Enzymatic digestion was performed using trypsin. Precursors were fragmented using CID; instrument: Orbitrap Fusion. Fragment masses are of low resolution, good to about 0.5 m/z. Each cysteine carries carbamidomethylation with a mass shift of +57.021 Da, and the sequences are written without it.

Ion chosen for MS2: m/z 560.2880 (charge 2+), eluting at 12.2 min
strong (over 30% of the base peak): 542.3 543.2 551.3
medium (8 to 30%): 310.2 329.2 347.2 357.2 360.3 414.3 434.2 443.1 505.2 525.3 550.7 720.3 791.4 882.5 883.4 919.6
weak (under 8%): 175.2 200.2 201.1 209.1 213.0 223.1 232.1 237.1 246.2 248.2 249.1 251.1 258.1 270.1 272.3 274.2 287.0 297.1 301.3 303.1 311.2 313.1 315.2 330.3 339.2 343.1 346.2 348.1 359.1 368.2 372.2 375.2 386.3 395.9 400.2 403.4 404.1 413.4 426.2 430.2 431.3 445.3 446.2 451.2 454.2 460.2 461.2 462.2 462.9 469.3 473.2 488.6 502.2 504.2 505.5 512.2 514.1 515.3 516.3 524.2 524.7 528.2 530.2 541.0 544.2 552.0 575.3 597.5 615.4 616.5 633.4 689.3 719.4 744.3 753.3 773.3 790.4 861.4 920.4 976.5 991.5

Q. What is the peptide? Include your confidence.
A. LSQASQASTAR [secure, 99%]

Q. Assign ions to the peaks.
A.
ion	m/z
precursor-18^2	551.3
y7	720.3
y8	791.4
y4	434.2
b3	329.2
y3	347.2
y5	505.2
y9	919.6
b2	201.1
y1	175.2
b4	400.2
y6	633.4
a4	372.2
y2	246.2
b5-18	469.3
y9 13C	920.4

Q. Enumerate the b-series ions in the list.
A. b2, b3 and b4.

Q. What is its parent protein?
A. WW domain-containing protein (AB1Y20_002959, A0AB34JCV9), residues 137 to 147.